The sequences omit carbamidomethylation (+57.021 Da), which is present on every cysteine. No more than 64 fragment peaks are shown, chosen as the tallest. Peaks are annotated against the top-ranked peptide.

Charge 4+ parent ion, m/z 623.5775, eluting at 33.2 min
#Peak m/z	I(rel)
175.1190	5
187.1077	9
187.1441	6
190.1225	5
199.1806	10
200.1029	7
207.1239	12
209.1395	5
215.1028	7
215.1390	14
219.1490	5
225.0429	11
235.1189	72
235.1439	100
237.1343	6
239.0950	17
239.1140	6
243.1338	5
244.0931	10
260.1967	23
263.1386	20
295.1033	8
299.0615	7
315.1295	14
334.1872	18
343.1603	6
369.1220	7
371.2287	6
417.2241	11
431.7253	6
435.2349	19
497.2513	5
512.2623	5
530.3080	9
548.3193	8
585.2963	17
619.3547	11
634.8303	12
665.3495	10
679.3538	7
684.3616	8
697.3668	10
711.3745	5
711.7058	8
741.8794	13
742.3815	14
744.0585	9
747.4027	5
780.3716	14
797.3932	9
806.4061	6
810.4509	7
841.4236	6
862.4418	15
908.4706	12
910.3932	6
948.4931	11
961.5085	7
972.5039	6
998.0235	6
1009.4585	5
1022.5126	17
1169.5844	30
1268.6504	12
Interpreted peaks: 260.1967 [y2 +IK], 665.3495 [y5 +FEE], 780.3716 [y6 +D], 908.4706 [y7 +K], 1022.5126 [y8 +N], 1169.5844 [y9 +F], 585.2963 [y9++], 1268.6504 [y10 +V], 634.8303 [y10++], 684.3616 [y11++ +V], 741.8794 [y12++ +D], 841.4236 [y14++ +AQ], 948.4931 [y16++ +TI], 998.0235 [y17++ +V], 711.3745 [y18+++ +H], 263.1386 [b2 +YV], 497.2513 [b4 +PH], 697.3668 [b6 +VT], 810.4509 [b7 +I], 371.2287 [y3-H2O], 797.3932 [y13-NH3++], 679.3538 [b6-H2O], 235.1439 [a2], 187.1077 [int DV-CO], 187.1441 [int TI-CO], 200.1029 [int AQ], 207.1239 [int PH-CO], 209.1395 [int HV-CO], 215.1028 [int DV], 215.1390 [int TI], 235.1189 [int PH], 237.1343 [int HV], 243.1338 [int EI], 244.0931 [int QD], 315.1295 [int AQD], 334.1872 [int VPH], 343.1603 [int QDV], 435.2349 [int PHVT], 548.3193 [int PHVTI], 619.3547 [int PHVTIA], 711.7058 [y18+++ isotope], 742.3815 [y12++ isotope]
Leading candidate: YVPHVTIAQDVVFNKDFEEIK
Est. probability: 99%
PTMs: none | Molecular formula: C116H175N27O34 | Theoretical neutral mass: 2490.2795 Da | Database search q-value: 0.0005 | Protein: RNA 2',3'-cyclic phosphodiesterase (Cthe_0503, A3DCR1)

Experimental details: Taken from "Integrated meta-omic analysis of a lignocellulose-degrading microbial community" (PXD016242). Experimental condition: organism: SEM1b microbial consortium (Ruminiclostridium thermocellum, Coprothermobacter proteolyticus, Methanothermobacter thermautotrophicus and others); material: cells from culture; medium: spruce cellulose medium; time: 13 h. Proteins were digested with trypsin. For these measurements the instrument was Q Exactive and fragmentation was done by HCD.